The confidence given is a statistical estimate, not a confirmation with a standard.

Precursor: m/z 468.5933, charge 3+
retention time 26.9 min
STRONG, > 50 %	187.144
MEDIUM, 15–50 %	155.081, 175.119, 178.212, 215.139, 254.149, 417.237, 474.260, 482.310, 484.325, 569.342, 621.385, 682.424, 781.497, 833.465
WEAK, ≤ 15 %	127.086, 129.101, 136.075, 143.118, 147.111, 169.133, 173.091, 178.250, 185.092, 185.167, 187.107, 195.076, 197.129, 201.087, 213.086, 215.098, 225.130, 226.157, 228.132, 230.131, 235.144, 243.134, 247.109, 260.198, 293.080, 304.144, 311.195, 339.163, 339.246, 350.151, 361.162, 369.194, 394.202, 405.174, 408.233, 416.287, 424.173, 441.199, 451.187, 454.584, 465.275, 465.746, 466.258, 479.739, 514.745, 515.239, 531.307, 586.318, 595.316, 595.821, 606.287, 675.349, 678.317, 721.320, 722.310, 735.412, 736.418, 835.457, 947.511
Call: TLEINPDHPIVR
Conf.: confident
Molecular formula: C62H102N18O19
Calculated monoisotopic mass: 1402.7569 Da
Mass error: +0.9 ppm
Explained intensity: 50%
Bond coverage: 7 of 11
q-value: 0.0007
Matched peaks:
- y1, 175.119
- internal PD-CO, 185.092
- a2, 187.144
- b2-H2O, 197.129
- internal PD, 213.086
- b2, 215.139
- internal LE, 243.134
- y5++, 311.195
- y7-H2O++, 408.233
- y7++, 417.237
- y8-NH3++, 465.746
- y8++, 474.260
- y4, 484.325
- y10-H2O++, 586.318
- y10++, 595.316
- y10++ isotope, 595.821
- y5, 621.385
- y6, 736.418
- y7, 833.465
- y8, 947.511

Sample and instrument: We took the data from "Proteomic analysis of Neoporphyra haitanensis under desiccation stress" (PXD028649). Taxonomy: Pyropia haitanensis. Freeze-dried thalli lysed in SDT buffer, acetone-precipitated, trypsin-digested, desalted; peptides fractionated and analysed by nano-LC (Easy-nLC 1200, PepMap C18) MS/MS on an Orbitrap Fusion Lumos; label-free quantification. Experimental condition: material: thalli; treatment: desiccation to 5% relative water content. The enzyme used for digestion was trypsin. Fragment spectra were generated by HCD and measured on Orbitrap Fusion Lumos.